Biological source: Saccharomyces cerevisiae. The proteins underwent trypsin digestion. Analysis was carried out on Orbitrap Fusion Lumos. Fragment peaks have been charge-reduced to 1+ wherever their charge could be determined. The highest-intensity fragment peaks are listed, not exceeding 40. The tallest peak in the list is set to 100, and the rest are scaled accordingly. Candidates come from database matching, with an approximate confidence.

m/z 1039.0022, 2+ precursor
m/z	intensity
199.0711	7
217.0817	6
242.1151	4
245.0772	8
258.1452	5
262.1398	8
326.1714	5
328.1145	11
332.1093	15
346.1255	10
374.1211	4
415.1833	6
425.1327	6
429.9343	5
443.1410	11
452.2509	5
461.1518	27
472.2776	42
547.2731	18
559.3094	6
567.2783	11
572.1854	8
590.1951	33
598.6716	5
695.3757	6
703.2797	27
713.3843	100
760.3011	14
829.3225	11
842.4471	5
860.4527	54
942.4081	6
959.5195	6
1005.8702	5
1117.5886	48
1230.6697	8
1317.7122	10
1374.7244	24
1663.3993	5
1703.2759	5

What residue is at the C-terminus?
Lysine, written K.

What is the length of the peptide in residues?
The peptide is 20 residues long.

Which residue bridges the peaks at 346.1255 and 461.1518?
Spacing 115.0263 -> aspartate (D), residue mass 115.0269.

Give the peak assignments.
{"262.14": "y2 +DK", "472.28": "y4 +PI", "559.31": "y5 +S", "713.38": "y7 +PG", "860.45": "y8 +F", "959.52": "y9 +V", "1117.59": "y11 +GT", "1230.67": "y12 +I", "1317.71": "y13 +S", "1374.72": "y14 +G", "217.08": "b2 +[+42.0106]-SS", "346.13": "b3 +E", "461.15": "b4 +D", "590.20": "b5 +E", "703.28": "b6 +L", "760.30": "b7 +G", "695.38": "y7-H2O", "842.45": "y8-H2O", "199.07": "b2-H2O", "328.11": "b3-H2O", "443.14": "b4-H2O", "572.19": "b5-H2O", "829.32": "b8-H2O", "942.41": "b9-H2O", "242.12": "int. PGS", "245.08": "int. ED", "258.15": "int. LGS", "326.17": "int. PID", "332.11": "int. SED", "374.12": "int. EDE", "415.18": "int. DELG", "452.25": "int. PGSPI", "567.28": "int. PGSPID"}

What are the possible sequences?
[+42.0106]-SSEDELGSIGTVFPGSPIDK
Probability correct: 99%